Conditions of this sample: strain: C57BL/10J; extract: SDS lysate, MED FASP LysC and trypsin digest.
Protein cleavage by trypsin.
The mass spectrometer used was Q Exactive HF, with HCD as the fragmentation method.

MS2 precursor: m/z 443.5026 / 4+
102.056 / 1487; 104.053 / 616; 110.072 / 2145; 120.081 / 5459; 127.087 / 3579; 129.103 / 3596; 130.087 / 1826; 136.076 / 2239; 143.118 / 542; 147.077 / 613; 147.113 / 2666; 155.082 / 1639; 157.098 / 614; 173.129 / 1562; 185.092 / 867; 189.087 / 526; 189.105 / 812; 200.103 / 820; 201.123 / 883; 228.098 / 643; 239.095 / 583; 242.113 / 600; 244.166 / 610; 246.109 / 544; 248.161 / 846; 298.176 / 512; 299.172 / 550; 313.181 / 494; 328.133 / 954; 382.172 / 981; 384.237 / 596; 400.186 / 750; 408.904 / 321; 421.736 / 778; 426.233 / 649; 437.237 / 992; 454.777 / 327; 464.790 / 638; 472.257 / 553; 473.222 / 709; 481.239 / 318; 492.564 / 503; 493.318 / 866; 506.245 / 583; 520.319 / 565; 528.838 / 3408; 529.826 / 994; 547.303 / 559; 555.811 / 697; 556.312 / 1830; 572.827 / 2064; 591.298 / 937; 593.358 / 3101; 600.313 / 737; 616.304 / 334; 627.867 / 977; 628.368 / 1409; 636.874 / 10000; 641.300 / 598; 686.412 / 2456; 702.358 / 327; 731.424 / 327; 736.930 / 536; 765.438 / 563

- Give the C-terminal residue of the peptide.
  K = lysine.

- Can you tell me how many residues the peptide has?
  Length: 17 residues.

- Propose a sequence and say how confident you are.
  GPSGTVSEAQLARRITK [very high]

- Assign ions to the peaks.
  636.874 → y11^2+
129.103 → y1-18
127.087 → a2
528.838 → y9^2+
593.358 → y10^2+
147.113 → y1
686.412 → y12^2+
130.087 → y1-17
155.082 → b2
173.129 → int(TV-28)
102.056 → E immonium
628.368 → y11-18^2+ 13C
382.172 → b5-18
627.867 → y11-18^2+
201.123 → int(TV)
185.092 → int(PS)
493.318 → y8^2+
248.161 → y2
200.103 → int(AQ)
400.186 → b5
228.098 → int(SGT-18)
157.098 → int(PS-28)
242.113 → b3
520.319 → y9-17^2+
765.438 → y14^2+
246.109 → int(SGT)
736.930 → y13^2+
481.239 → b6-18

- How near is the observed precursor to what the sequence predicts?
  The deviation from the calculated m/z of 443.5010 is +3.7 ppm.